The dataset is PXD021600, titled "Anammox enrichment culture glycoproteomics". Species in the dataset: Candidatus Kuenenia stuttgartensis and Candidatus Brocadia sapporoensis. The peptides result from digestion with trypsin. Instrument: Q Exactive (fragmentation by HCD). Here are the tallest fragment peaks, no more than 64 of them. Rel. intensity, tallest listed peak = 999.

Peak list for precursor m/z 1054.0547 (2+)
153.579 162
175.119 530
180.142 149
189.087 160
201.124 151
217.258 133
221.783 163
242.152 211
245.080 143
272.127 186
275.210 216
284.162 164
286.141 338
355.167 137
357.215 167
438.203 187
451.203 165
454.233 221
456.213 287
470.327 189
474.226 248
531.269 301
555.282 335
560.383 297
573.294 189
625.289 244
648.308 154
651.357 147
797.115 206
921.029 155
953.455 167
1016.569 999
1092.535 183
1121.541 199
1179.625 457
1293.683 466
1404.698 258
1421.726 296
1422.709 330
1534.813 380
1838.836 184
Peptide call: TSIGDVIQNYPETESVVKK
Confidence: 0.99
Next best: none
Precursor error: +4.9 ppm
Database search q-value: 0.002
Precursor neutral mass: 2106.095 Da
Identified fragments: 275.21 [y2 +KK] | 560.38 [y5 +SVV] | 1016.57 [y9] | 1179.63 [y10 +Y] | 1293.68 [y11 +N] | 1421.73 [y12 +Q] | 1534.81 [y13 +I] | 189.09 [b2 +TS] | 474.23 [b5 +IGD] | 573.29 [b6 +V] | 1404.70 [y12-NH3] | 284.16 [b3-H2O] | 456.21 [b5-H2O] | 555.28 [b6-H2O] | 201.12 [int(SI)] | 242.15 [int(IQ)] | 272.13 [int(GDV)] | 286.14 [int(IGD)]